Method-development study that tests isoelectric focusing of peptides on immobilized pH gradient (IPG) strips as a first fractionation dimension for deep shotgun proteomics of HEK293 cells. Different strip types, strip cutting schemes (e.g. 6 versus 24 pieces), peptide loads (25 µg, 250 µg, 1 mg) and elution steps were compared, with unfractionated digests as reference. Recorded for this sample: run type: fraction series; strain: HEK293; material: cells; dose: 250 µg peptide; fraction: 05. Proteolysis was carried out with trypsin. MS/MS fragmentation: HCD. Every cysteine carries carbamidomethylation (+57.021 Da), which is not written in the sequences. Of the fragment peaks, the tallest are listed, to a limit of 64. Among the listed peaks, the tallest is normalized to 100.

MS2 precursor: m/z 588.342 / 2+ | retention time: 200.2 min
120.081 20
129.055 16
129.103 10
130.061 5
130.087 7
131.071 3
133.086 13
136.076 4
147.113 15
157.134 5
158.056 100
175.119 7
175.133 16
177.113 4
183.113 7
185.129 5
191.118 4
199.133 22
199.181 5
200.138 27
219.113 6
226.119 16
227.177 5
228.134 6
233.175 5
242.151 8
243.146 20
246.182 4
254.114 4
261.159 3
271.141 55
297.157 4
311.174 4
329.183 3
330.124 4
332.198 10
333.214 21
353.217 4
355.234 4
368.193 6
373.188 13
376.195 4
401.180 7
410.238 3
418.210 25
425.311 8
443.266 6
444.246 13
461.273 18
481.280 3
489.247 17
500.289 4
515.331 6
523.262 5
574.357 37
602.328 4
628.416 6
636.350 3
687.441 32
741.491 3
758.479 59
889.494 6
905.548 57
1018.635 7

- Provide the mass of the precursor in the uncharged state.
  Mass (neutral) 1174.669 Da, computed as (m/z − 1.00728) × 2.

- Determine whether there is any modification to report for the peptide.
  Yes. To be listed: carbamylation on the N-terminus.

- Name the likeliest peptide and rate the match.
  (+43.01)-NIFAILQSVK (0.99)

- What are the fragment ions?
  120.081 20 immonium F
129.055 16 ?
129.103 10 y1-H2O+
130.061 5 a1+
130.087 7 y1-NH3+
131.071 3 ?
133.086 13 ?
136.076 4 ?
147.113 15 y1+
157.134 5 internal-AI-CO
158.056 100 b1+
175.119 7 ?
175.133 16 ?
177.113 4 ?
183.113 7 ?
185.129 5 internal-AI
191.118 4 internal-FA-CO
199.133 22 ?
199.181 5 internal-IL-CO
200.138 27 ?
219.113 6 internal-FA
226.119 16 ?
227.177 5 internal-IL
228.134 6 ?
233.175 5 ?
242.151 8 internal-LQ
243.146 20 a2+
246.182 4 y2+
254.114 4 b2-NH3+
261.159 3 internal-IF
271.141 55 b2+
297.157 4 ?
311.174 4 internal-LQS-H2O
329.183 3 internal-LQS
330.124 4 ?
332.198 10 internal-IFA
333.214 21 y3+
353.217 4 ?
355.234 4 internal-ILQ
368.193 6 ?
373.188 13 ?
376.195 4 ?
401.180 7 b3-NH3+
410.238 3 ?
418.210 25 b3+
425.311 8 ?
443.266 6 y4-H2O+
444.246 13 y4-NH3+
461.273 18 y4+
481.280 3 ?
489.247 17 b4+
500.289 4 ?
515.331 6 ?
523.262 5 ?
574.357 37 y5+
602.328 4 b5+
628.416 6 ?
636.350 3 ?
687.441 32 y6+
741.491 3 ?
758.479 59 y7+
889.494 6 ?
905.548 57 y8+
1018.635 7 y9+

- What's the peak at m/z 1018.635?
  m/z 1018.635 is due to y9+, that is, the last 9 residues (IFAILQSVK), charge 1+.

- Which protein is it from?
  Parafibromin (CDC73, Q6P1J9), residues 248 to 257.

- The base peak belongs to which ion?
  m/z 158.056 is identified as b1+, representing the first residue (N), charge 1+.